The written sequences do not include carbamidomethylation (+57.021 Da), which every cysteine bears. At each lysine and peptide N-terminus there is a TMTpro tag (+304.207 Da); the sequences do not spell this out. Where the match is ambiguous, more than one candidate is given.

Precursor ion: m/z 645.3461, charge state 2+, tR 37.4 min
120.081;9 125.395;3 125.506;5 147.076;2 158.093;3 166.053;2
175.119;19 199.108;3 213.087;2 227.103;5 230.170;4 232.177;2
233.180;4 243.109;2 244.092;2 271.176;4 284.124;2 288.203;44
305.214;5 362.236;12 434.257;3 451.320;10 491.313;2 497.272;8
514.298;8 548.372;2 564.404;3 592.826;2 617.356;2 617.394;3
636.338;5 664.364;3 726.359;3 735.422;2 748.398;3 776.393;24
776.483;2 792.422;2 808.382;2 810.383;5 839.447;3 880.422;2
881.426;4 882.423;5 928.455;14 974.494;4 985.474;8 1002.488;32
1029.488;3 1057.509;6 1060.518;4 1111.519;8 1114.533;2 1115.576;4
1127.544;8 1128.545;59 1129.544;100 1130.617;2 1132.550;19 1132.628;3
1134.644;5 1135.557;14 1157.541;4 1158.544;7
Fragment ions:
| m/z | ion |
|---|---|
| 175.119 | y1 +R |
| 288.203 | y2 +I |
| 514.298 | y4 +PE |
| 928.455 | y8 |
| 362.236 | b1 +G |
| 776.393 | b5 |
| 1002.488 | b7 +PE |
| 1115.576 | b8 +I |
| 158.093 | y1-NH3 |
| 271.176 | y2-NH3 |
| 497.272 | y4-NH3 |
| 748.398 | a5 |
| 974.494 | a7 |
| 636.338 | precursor-H2O(2+) |
| 284.124 | internal-PGE |
| 305.214 | tag ion |
Best hit: GPGEMPEIR (90%)
PTMs: only the fixed ones; Share of listed intensity explained: 35%; Organism: Mus musculus; Observed mass: 1288.678 Da

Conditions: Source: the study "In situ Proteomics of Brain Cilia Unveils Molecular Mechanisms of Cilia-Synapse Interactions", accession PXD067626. Organism(s): Mus musculus. The sample: extract: streptavidin-enriched biotinylated proteins; fraction: fraction 3. Digestion protease: trypsin. Fragmentation was carried out by HCD.